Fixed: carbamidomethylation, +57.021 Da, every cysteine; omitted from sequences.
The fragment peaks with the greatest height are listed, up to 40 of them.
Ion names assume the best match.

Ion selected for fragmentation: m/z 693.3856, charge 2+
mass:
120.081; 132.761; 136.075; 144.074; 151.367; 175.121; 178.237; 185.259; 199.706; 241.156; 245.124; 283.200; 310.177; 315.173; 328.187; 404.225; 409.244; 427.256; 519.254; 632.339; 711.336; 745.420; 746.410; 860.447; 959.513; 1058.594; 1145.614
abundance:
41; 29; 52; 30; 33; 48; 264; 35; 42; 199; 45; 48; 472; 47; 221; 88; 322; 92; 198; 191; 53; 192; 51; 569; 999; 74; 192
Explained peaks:
175.121,y1 +R
404.225,y3 +QT
519.254,y4 +D
632.339,y5 +I
745.420,y6 +I
860.447,y7 +D
959.513,y8 +V
1058.594,y9 +V
1145.614,y10 +S
241.156,b2 +(fo)-LV
328.187,b3 +S
427.256,b4 +V
310.177,b3-H2O
409.244,b4-H2O
Matches: {"(fo)-LVSVVDIIDQTR": "85%"}
Mods: formylation on the N-terminus
Formula: C60H104N16O21
Monoisotopic mass: 1384.7562 Da
Matched intensity: 83%
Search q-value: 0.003
Protein's organism: Trichoplusia ni
Residues whose order the peaks leave open: L1-V2, Q10-T11

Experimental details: Species listed for the study: Spodoptera frugiperda and Trichoplusia ni. Conditions of this sample: strain: High Five; material: cells; extract: tryptic peptides, high pH reversed-phase prefractionated; method: MaxQuant Andromeda peak list, HCD FTMS. Proteolysis was carried out with trypsin. Where isotope peaks gave a fragment's charge, it was converted to its singly charged m/z.